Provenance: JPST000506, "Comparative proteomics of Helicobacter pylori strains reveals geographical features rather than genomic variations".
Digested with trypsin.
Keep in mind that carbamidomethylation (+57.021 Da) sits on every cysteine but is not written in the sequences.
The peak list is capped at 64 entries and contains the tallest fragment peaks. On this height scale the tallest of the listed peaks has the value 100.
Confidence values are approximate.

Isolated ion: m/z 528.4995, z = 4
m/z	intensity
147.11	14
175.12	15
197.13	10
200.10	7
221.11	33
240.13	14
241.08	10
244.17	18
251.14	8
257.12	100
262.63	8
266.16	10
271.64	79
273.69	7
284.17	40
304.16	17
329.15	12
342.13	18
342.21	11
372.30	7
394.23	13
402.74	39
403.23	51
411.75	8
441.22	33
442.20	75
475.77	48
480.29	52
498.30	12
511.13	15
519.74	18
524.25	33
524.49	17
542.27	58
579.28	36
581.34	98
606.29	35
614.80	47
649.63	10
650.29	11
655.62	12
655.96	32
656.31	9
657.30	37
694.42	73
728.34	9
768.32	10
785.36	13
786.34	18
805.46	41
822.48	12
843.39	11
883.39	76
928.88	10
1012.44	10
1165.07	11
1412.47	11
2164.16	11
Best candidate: KQEETQRQEAPEDTHER (99%)
Elemental formula: C84H135N29O35
Mass error: +0.6 ppm
Explained intensity: 44%
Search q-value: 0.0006
Protein: Uncharacterized protein (HG562_01950, A0AAE7TS88)
Measured neutral mass: 2109.969 Da
Peak identities:
147.11	14	none
175.12	15	y(1)
197.13	10	none
200.10	7	none
221.11	33	y(3)^2
240.13	14	b(2)-NH3
241.08	10	none
244.17	18	none
251.14	8	none
257.12	100	none
262.63	8	y(4)-H2O^2
266.16	10	none
271.64	79	y(4)^2
273.69	7	none
284.17	40	none
304.16	17	y(2)
329.15	12	y(5)^2
342.13	18	PED internal
342.21	11	none
372.30	7	none
394.23	13	none
402.74	39	none
403.23	51	none
411.75	8	none
441.22	33	y(3)
442.20	75	y(7)^2
475.77	48	none
480.29	52	none
498.30	12	none
511.13	15	none
519.74	18	none
524.25	33	parent-NH3^4
524.49	17	parent-NH3^4 isotope
542.27	58	y(4)
579.28	36	b(9)^2
581.34	98	none
606.29	35	b(10)-NH3^2
614.80	47	b(10)^2
649.63	10	none
650.29	11	none
655.62	12	none
655.96	32	none
656.31	9	none
657.30	37	y(5)
694.42	73	none
728.34	9	none
768.32	10	y(6)-H2O
785.36	13	b(13)^2
786.34	18	y(6)
805.46	41	none
822.48	12	none
843.39	11	none
883.39	76	y(7)
928.88	10	none
1012.44	10	none
1165.07	11	none
1412.47	11	none
2164.16	11	none